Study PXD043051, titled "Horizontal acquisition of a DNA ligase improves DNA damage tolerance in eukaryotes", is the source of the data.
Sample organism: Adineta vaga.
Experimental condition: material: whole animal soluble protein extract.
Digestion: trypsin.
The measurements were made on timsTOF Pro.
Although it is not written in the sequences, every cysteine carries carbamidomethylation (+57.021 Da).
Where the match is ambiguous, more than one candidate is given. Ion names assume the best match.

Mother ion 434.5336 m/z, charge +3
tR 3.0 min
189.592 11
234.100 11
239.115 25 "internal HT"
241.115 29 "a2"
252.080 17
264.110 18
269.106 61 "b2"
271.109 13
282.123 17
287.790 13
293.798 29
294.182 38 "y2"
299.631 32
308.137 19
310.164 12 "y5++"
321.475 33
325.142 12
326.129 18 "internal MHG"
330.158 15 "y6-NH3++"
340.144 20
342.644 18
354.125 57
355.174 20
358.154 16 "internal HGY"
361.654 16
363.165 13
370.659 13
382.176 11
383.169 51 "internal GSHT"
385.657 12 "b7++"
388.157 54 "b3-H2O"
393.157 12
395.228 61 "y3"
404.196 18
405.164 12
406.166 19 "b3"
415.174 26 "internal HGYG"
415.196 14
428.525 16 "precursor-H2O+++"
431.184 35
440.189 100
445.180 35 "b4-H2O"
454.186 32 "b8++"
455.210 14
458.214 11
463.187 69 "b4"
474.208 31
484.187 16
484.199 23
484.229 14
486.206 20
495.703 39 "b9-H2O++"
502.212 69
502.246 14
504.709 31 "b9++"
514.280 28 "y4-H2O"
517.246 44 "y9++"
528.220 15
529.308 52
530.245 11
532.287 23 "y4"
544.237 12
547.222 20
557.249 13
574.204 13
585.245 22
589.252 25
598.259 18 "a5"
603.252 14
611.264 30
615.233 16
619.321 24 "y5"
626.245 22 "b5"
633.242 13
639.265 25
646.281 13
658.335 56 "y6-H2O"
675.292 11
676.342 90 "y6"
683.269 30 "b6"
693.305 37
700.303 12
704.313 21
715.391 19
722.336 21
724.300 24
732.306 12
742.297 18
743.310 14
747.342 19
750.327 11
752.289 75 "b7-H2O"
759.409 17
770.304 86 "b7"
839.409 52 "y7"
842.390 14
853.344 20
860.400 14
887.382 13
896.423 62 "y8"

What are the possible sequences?
HMHGYGSHTFK
Confidence: firm, 99%
Alternative assignments: none found